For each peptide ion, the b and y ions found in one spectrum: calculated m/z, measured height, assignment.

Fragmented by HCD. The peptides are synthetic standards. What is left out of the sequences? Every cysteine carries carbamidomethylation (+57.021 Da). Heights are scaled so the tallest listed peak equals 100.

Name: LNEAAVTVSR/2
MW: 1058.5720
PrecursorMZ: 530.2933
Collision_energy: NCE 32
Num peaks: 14
175.1190 10 y1
228.1343 60 b2
262.1510 8 y2
357.1768 24 b3
361.2194 10 y3
428.2140 6 b4
462.2671 55 y4
473.7513 1 y9(2+)
499.2511 4 b5
561.3355 63 y5
632.3726 100 y6
703.4097 80 y7
832.4523 81 y8
946.4952 21 y9

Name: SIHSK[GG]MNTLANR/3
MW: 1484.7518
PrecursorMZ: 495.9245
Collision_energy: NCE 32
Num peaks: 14
175.1190 32 y1
201.1234 16 b2
289.1619 12 y2
338.1823 20 b3
360.1990 100 y3
425.2143 7 b4
473.2831 71 y4
531.2797 9 y8(2+)
574.3307 47 y5
643.3251 13 y10(2+)
688.3737 30 y6
798.3927 10 b6
819.4141 13 y7
1013.4833 5 b8

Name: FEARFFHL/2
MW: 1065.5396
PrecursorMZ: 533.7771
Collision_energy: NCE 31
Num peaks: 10
269.1608 35 y2
277.1183 16 b2
395.7216 24 y6(2+)
468.2298 26 b7(2+)
504.2565 14 b4
651.3250 15 b5
790.4359 23 y6
798.3933 100 b6
919.4785 15 y7
935.4523 17 b7

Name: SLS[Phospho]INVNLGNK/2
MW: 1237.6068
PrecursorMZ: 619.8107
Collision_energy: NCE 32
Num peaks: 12
147.1128 29 y1
201.1234 49 b2
261.1557 22 y2
318.1772 37 y3
368.1217 10 b3
431.2613 19 y4
545.3042 49 y5
644.3726 40 y6
758.4155 100 y7
871.4996 16 y8
978.4656 6 b9
1038.4979 24 y9